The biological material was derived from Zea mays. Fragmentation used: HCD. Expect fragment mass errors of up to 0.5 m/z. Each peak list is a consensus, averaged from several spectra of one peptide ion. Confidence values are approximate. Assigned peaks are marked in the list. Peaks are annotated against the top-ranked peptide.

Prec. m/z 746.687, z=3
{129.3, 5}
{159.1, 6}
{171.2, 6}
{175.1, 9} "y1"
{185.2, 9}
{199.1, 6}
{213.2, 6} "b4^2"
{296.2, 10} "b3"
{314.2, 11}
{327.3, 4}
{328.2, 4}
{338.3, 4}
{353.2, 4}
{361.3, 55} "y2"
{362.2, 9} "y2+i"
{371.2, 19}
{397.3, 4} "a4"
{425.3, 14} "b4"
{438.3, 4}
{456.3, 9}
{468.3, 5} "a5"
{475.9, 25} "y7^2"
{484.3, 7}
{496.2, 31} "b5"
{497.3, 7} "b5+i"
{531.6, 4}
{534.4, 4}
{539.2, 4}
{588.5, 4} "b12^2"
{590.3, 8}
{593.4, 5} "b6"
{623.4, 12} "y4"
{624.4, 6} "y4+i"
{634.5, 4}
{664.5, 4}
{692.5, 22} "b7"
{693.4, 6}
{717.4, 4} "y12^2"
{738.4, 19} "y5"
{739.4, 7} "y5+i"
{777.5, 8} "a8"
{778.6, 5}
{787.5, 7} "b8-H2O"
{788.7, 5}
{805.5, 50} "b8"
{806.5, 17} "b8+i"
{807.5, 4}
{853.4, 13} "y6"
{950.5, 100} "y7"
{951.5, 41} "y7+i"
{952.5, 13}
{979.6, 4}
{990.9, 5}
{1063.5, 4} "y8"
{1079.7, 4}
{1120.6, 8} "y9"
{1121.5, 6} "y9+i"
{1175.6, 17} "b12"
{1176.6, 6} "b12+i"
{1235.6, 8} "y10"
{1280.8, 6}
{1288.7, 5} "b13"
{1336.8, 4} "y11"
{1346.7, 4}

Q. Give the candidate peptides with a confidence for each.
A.
* SAHEAPVLPTDGLPDDFDWR, very strong

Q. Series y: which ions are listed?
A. y1, y2, y4, y5, y6, y7, y8, y9, y10, y11 and y12.